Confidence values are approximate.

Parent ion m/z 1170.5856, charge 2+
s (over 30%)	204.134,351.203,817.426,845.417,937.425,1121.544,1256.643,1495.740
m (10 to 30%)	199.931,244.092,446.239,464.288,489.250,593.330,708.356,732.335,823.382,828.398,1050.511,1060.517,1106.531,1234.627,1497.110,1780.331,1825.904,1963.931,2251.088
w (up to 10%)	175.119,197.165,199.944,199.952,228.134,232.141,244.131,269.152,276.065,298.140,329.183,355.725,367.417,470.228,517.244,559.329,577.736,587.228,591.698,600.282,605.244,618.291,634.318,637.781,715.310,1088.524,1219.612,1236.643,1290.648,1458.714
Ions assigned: y2 204.134; internal NI 228.134; b2 244.131; internal DC[+57.0215] 276.065; internal ITN 329.183; y3 351.203; y4 464.288; a4 489.250; b4 517.244; y5 593.330; b5-H2O 600.282; b5 618.291; y6 708.356; b6-NH3 715.310; b6 732.335; a7 817.426; y7 823.382; b7-NH3 828.398; b7 845.417; y8 937.425; y9 1050.511; b10-H2O 1088.524; b10 1106.531; y10 1121.544; b11 1219.612; y11 1234.627; b12 1290.648; y14 1495.740
Sequence: KDC[+57.0215]ITNIGGFLALNDDELFGK
Est. probability: 99%
Other possibilities: none
PTMs: carbamidomethylation on C3
Theoretical neutral mass: 2339.1467 Da
Error: +4.2 ppm
Explained intensity: 66%
Bond coverage: 15 of 20
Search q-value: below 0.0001
Source protein: Tyrosine phenol-lyase (tpl, A0A0B7GY79)
Neutral mass: 2339.157 Da
Order taken from the database: K1-D2, C3-I4, G8-F10, G20-K21

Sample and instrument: Sample conditions: organism: Treponema phagedenis; material: cell pellet. Protease: trypsin. Instrument | Q Exactive.